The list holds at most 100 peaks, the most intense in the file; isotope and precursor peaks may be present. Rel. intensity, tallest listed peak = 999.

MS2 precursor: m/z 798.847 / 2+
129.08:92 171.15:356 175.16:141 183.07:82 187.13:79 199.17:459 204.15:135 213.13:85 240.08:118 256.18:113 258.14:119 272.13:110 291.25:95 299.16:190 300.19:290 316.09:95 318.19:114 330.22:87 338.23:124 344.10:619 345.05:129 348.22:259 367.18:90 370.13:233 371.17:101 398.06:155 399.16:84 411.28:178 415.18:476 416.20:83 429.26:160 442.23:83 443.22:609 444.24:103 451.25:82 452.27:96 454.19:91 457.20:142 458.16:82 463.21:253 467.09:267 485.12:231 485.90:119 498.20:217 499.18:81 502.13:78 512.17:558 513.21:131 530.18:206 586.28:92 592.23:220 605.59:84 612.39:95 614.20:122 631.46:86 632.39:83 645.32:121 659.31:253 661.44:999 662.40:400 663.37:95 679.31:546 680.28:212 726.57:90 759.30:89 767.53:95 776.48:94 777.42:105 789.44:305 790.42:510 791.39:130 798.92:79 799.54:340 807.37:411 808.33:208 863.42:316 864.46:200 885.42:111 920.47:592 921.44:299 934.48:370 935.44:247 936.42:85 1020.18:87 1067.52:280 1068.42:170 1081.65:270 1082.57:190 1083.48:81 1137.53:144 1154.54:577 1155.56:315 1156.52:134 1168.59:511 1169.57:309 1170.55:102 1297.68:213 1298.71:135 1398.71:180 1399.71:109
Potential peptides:
- C[+125.0477]DVSFLQSEDGSGK	confident
Mods: N-ethylmaleimide on C1
Stretches of unproven order: C1-D2, G13-K14
Annotation: 129.08 y1-H2O | 187.13 y2-NH3 | 204.15 y2 | 291.25 y3 | 316.09 a2 | 330.22 y4-H2O | 344.10 b2 | 348.22 y4 | 415.18 a3 | 443.22 b3 | 444.24 b3 isotope | 463.21 y5 | 502.13 a4 | 512.17 b4-H2O | 513.21 b4-H2O isotope | 530.18 b4 | 592.23 y6 | 659.31 b5-H2O | 679.31 y7 | 680.28 y7 isotope | 807.37 y8 | 808.33 y8 isotope | 920.47 y9 | 921.44 y9 isotope | 1067.52 y10 | 1068.42 y10 isotope | 1137.53 y11-NH3 | 1154.54 y11 | 1155.56 y11 isotope

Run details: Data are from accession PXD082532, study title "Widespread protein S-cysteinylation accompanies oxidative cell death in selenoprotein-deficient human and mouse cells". Organisms in this study: Homo sapiens and Mus musculus. Sample details: extract: in-gel tryptic digest. The peptides result from digestion with trypsin. MS instrument: Orbitrap Fusion Lumos | fragmentation: HCD. Low-resolution MS/MS; allow 0.5 m/z on fragment masses.